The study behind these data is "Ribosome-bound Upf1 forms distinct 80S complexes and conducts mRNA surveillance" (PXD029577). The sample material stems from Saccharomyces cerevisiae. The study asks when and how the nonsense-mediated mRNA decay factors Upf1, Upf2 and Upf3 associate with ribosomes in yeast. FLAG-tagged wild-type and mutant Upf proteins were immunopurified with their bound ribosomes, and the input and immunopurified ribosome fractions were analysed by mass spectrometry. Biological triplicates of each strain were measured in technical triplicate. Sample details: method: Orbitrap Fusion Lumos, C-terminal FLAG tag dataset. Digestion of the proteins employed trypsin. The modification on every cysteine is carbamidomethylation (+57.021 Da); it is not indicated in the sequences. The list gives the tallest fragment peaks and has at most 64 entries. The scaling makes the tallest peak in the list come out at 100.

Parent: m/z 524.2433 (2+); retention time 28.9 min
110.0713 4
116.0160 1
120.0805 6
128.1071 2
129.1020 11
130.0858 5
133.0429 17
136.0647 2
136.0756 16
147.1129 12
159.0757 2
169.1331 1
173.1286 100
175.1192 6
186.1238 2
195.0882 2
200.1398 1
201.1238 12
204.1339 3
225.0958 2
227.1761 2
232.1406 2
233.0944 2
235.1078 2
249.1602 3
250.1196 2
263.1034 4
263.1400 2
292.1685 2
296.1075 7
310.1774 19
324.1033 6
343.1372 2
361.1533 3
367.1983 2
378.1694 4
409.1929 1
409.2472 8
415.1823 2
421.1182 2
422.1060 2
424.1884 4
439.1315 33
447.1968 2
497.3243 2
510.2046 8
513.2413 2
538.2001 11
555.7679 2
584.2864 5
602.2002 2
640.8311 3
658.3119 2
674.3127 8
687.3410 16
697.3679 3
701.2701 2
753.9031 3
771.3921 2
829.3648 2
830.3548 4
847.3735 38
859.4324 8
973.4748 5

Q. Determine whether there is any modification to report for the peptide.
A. No, nothing to report.

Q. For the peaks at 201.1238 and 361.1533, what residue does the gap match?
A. The step is 160.0295; cysteine (C) with carbamidomethylation has residue mass 160.0306 and matches it.

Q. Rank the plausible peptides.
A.
1. SLCYDVYK - 99%

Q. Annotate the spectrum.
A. 129.1020: y1-18 | 130.0858: y1-17 | 133.0429: immonium C(cam) | 136.0756: immonium Y | 147.1129: y1 | 173.1286: a2 | 201.1238: b2 | 263.1400: VY internal | 292.1685: y2-18 | 296.1075: CY-28 internal | 310.1774: y2 | 324.1033: CY internal | 361.1533: b3 | 378.1694: YDV internal | 409.2472: y3 | 415.1823: y6-18(2+) | 424.1884: y6(2+) | 439.1315: CYD internal | 538.2001: CYDV internal | 687.3410: y5 | 829.3648: y6-18 | 830.3548: y6-17 | 847.3735: y6